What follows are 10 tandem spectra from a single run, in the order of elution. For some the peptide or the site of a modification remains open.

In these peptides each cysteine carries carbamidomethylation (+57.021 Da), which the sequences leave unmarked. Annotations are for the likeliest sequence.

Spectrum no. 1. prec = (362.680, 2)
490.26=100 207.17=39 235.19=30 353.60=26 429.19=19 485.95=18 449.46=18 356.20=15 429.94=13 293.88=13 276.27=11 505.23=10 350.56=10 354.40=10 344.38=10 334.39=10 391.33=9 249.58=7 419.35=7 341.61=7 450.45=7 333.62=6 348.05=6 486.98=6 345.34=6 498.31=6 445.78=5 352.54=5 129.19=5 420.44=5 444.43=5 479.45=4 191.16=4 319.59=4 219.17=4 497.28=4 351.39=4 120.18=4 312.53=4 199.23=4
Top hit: unknown

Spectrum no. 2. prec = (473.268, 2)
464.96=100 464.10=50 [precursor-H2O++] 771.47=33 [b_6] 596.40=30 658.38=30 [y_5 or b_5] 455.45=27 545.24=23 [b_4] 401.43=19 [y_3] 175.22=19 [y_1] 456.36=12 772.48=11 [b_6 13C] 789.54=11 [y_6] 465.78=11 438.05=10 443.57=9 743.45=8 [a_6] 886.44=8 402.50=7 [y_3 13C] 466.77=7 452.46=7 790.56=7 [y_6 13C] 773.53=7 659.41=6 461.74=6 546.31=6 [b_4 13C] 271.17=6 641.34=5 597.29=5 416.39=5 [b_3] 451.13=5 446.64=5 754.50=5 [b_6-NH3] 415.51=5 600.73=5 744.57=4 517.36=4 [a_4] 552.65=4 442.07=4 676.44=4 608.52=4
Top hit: RMQELLR (0.65)

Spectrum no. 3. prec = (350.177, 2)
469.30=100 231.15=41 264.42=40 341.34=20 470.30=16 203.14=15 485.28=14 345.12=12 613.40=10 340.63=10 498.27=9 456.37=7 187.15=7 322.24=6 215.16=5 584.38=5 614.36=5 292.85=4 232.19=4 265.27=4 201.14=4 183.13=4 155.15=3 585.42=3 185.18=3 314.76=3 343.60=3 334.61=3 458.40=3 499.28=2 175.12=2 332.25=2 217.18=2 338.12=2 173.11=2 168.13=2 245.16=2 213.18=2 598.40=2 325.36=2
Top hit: unassigned

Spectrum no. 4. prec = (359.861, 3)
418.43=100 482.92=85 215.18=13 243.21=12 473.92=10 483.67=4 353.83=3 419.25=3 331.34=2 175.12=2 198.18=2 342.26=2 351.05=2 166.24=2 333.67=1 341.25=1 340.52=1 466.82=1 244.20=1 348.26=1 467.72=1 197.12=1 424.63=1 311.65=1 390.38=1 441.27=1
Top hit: unidentified

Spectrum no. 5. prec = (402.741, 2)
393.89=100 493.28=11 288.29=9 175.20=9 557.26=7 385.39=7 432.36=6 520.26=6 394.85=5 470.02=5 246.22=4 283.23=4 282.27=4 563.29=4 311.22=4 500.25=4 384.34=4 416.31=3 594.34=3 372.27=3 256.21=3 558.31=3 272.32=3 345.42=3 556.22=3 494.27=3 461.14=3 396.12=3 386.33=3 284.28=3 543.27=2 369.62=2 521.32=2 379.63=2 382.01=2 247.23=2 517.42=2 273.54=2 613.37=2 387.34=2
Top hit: no confident match

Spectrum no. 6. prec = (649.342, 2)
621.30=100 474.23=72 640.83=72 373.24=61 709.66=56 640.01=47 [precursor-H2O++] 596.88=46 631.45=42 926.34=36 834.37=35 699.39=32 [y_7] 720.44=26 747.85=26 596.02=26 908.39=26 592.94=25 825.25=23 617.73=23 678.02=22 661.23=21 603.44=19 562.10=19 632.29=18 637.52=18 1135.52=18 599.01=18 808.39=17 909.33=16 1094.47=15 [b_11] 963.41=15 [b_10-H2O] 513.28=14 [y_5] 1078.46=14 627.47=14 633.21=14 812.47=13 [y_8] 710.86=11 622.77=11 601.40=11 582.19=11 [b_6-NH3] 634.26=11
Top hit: DGANQLGEPVIGK (0.60)

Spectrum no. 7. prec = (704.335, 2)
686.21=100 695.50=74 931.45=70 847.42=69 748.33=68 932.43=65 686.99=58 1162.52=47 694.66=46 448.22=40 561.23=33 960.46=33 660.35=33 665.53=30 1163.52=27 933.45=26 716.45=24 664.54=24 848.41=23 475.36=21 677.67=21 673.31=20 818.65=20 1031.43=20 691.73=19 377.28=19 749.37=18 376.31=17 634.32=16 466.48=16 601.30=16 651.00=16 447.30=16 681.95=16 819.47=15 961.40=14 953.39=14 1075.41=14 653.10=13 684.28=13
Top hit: not identified

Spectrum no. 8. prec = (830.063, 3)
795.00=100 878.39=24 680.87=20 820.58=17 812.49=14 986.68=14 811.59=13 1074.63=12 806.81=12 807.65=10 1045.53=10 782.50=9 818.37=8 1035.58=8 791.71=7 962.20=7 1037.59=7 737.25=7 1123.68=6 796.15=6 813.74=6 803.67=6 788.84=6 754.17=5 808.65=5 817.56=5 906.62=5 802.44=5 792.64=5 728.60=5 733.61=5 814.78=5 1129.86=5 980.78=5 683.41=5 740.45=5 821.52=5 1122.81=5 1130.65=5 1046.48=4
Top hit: not identified

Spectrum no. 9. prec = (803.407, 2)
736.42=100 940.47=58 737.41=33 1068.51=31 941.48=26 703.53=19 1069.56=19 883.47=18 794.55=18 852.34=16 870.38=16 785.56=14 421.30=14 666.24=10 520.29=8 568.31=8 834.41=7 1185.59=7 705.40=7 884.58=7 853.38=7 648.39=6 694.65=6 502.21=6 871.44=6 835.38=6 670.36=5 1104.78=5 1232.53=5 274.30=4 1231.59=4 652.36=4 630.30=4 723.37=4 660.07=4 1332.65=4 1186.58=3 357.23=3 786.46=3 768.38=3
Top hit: unassigned

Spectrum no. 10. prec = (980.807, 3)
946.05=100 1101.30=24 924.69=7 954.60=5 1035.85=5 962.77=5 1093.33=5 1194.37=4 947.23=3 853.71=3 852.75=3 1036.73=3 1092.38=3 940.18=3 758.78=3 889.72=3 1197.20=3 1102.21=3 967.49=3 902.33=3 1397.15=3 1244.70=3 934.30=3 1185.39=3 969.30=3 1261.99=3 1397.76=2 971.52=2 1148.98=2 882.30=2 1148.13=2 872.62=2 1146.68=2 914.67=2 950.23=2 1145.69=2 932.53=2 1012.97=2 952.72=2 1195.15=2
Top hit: none found

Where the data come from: The sample under study is from Magallana gigas. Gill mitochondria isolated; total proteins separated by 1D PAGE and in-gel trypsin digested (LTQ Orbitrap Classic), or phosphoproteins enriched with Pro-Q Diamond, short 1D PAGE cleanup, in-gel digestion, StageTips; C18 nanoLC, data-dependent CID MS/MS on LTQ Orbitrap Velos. The protease here was trypsin. Fragmented by CID. Fragments were measured at unit resolution, so match them within 0.5 m/z.